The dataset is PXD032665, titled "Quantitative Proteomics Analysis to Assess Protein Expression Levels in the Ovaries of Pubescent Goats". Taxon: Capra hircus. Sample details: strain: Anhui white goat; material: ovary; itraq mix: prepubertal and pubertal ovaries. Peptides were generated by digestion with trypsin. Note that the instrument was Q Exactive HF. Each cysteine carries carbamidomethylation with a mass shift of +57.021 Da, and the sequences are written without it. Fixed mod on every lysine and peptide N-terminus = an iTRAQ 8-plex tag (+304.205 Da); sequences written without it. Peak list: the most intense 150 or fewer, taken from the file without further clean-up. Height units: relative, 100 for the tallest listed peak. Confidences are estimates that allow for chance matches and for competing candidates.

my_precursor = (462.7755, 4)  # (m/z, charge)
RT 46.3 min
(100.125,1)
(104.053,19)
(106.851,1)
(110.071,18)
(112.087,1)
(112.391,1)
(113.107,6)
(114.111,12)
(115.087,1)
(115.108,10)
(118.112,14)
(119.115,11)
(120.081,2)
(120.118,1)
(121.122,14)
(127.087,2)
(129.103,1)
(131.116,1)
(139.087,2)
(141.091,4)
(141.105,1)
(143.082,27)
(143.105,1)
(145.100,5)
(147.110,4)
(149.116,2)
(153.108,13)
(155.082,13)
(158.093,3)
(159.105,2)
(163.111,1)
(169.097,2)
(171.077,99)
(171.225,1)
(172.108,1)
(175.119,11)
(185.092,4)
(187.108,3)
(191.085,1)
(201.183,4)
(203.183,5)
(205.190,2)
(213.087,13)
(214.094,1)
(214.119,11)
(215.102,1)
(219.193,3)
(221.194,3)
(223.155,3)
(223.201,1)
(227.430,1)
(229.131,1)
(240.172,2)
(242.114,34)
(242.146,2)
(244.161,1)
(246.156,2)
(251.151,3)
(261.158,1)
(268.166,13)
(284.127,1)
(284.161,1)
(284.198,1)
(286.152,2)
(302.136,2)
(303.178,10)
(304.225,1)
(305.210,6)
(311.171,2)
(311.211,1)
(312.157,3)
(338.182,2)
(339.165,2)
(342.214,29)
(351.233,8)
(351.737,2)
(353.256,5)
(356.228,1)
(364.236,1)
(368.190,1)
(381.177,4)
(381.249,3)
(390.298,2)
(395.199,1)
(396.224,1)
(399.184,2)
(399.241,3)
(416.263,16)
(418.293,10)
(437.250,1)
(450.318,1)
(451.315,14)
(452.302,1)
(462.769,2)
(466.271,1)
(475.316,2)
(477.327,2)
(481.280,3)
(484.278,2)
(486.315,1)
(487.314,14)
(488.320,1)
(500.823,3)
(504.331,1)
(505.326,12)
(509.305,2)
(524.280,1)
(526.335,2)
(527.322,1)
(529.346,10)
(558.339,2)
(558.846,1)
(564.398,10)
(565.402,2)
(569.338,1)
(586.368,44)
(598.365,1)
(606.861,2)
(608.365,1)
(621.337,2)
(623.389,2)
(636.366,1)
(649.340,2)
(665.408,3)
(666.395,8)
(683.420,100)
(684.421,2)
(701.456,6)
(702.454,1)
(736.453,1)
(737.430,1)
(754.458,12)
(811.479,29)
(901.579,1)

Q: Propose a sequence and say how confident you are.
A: ISMPDVSLHLK [very high]

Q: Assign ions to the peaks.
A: 104.053 M immonium; 110.071 H immonium; 118.112 tag reporter; 451.315 y1+; 121.122 tag reporter; 487.314 b2-H2O+; 114.111 tag reporter; 505.326 b2+; 119.115 tag reporter; 418.293 b1+; 115.108 tag reporter; 564.398 y2+; 351.233 y3++; 701.456 y3+; 305.210 tag ion; 113.107 tag reporter; 500.823 y6++; 606.861 y8++; 565.402 y2+ isotope; 351.737 y3++ isotope; 390.298 a1+; 477.327 a2+; 558.339 y7++; 636.366 b3+; 488.320 b2-H2O+ isotope; 558.846 y7++ isotope; 901.579 y5+; 608.365 a3+; 702.454 y3+ isotope; 120.118 tag reporter

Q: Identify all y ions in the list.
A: y1, y2, y3, y5, y6, y7 and y8.

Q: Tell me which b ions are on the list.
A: b1, b2 and b3.